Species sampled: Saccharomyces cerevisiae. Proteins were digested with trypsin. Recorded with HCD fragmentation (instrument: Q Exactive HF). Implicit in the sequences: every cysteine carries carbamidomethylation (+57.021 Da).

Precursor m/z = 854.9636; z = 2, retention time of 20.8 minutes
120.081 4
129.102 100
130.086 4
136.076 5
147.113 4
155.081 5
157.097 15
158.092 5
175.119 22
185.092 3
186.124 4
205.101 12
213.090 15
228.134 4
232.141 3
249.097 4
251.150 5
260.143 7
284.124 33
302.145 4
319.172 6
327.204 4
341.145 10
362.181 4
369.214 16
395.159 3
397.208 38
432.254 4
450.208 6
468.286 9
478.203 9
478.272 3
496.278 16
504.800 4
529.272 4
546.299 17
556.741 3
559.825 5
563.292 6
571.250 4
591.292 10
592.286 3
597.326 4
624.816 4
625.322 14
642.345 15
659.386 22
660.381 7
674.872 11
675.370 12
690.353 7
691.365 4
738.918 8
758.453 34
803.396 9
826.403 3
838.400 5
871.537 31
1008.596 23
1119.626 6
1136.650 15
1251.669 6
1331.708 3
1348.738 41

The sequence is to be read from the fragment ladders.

The precursor has m/z 854.9636 and charge 2+, which gives a neutral mass of 1707.913 Da.

Stepping through the y ions from the C-terminus, beginning from water plus a proton (19.018):
y1 175.119: +156.101 = R
y2 232.141: +57.022 = G
y3 319.172: +87.031 = S
y4 432.254: +113.082 = L/I
y5 546.299: +114.045 = N
y6 659.386: +113.087 = L/I
y7 758.453: +99.067 = V
y8 871.537: +113.084 = L/I
y9 1008.596: +137.059 = H
y10 1136.650: +128.054 = Q
y11 1251.669: +115.019 = D
y12 1348.738: +97.069 = P
Delta (MH+ - last y): 360.18 = a gap that this step does not resolve

These singly charged ions give only part of the sequence: <gap 360.18>PDQHLVLNLSGR. Read L as L or I.

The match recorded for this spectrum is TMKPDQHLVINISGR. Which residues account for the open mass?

360.18 Da is TMK, whose residues add up to 360.183.
Calculated mass 1707.909 Da; observed 1707.913 Da.

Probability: 0.99
What each peak is:
158.09 → y1-NH3
175.12 → y1
205.10 → a2
228.13 → internal IN
232.14 → y2
251.15 → internal HL
260.14 → internal MK
302.15 → y3-NH3
319.17 → y3
327.20 → internal VIN
341.15 → internal PDQ
432.25 → y4
478.20 → internal PDQH
504.80 → y9^2+
529.27 → y5-NH3
546.30 → y5
559.83 → y10-H2O^2+
591.29 → internal PDQHL
659.39 → y6
674.87 → y12^2+
675.37 → y12^2+ isotope
690.35 → internal PDQHLV
738.92 → y13^2+
758.45 → y7
871.54 → y8
1008.60 → y9
1119.63 → y10-NH3
1136.65 → y10
1251.67 → y11
1331.71 → y12-NH3
1348.74 → y12